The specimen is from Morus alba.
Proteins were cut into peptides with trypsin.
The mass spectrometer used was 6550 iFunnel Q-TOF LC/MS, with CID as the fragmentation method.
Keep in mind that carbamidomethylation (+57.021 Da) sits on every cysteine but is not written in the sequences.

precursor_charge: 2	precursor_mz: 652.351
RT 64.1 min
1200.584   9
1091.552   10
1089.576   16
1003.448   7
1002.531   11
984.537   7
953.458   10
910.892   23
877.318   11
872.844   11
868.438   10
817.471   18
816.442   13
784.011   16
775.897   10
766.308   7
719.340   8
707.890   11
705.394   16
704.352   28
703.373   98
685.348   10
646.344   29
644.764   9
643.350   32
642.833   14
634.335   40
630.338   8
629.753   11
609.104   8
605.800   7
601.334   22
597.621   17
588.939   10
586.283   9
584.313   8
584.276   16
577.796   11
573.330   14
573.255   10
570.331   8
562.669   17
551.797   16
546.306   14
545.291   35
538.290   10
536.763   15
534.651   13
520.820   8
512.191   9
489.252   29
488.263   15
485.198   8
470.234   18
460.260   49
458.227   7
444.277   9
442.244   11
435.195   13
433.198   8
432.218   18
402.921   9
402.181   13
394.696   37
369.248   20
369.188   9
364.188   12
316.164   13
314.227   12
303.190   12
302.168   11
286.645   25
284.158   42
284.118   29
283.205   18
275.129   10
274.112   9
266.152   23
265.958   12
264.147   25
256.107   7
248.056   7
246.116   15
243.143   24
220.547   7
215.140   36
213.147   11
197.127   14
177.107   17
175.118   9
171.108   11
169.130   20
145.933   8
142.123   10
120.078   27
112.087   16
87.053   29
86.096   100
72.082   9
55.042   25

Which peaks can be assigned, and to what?
immonium L/I = 86.096; immonium R-17 = 112.087; y1 = 175.118; b2-18 = 197.127; b2 = 215.140; b3-18 = 284.158; b3 = 302.168; y3 = 432.218; b4-18 = 470.234; y9^2 = 545.291; b5 = 601.334; precursor-18^2 = 643.350; y5 = 646.344; y6 = 703.373; y7 = 816.442; y8-18 = 984.537; y8 = 1002.531; y9 = 1089.576

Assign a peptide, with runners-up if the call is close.
LTSWIGTLEQR - 90%

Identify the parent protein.
Altered inheritance of mitochondria protein 32 (L484_020571, W9SPZ8, Morus notabilis), residues 373 to 383.

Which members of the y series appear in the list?
y1, y3, y5, y6, y7, y8 and y9.

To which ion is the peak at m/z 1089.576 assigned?
Ion: y9. m/z: 1089.576. Corresponds to the last 9 residues (SWIGTLEQR), charge 1+.